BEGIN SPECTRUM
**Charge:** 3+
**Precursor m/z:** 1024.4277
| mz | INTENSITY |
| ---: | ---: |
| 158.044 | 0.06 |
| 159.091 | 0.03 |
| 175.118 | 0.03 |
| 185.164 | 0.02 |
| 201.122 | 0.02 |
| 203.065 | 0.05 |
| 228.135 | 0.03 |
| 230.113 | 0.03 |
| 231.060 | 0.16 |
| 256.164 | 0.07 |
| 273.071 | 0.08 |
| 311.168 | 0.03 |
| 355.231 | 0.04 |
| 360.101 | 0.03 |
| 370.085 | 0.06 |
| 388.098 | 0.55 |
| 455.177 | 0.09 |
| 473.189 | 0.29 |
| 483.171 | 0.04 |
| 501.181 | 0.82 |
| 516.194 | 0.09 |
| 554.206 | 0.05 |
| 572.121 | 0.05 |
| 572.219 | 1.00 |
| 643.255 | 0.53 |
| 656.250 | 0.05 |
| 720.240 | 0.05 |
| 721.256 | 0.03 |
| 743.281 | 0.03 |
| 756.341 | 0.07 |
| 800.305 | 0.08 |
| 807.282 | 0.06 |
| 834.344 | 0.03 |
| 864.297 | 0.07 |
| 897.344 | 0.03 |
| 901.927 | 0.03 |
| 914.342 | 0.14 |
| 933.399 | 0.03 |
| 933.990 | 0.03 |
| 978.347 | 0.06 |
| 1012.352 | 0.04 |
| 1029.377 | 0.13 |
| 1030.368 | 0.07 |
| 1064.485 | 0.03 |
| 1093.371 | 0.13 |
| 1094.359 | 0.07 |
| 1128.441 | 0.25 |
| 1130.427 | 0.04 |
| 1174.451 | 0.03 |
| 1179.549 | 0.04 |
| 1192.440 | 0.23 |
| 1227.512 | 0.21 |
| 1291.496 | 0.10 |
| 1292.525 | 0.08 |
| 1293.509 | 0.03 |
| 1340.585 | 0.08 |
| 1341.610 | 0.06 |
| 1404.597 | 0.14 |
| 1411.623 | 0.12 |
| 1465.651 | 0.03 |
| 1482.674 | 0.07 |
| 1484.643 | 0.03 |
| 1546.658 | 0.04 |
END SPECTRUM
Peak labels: 159.091 is imm. W; 175.118 is y1; 1292.525 is b13; 1340.585 is y26²⁺; 1404.597 is y27²⁺; 1484.643 is y29²⁺
Leading candidate: CGCKNDAVCSPVDGSCTCKAGWHGVDCSIR
Match confidence: possible
Measured neutral mass: 3070.261 Da

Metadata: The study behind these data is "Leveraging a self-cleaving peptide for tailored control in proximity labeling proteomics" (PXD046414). The material is from Homo sapiens. Recorded for this sample: material: cells; extract: streptavidin pull-down of biotinylated proteins. Digestion: trypsin. Recorded on Q Exactive HF. Fragment peaks have been charge-reduced to 1+ wherever their charge could be determined.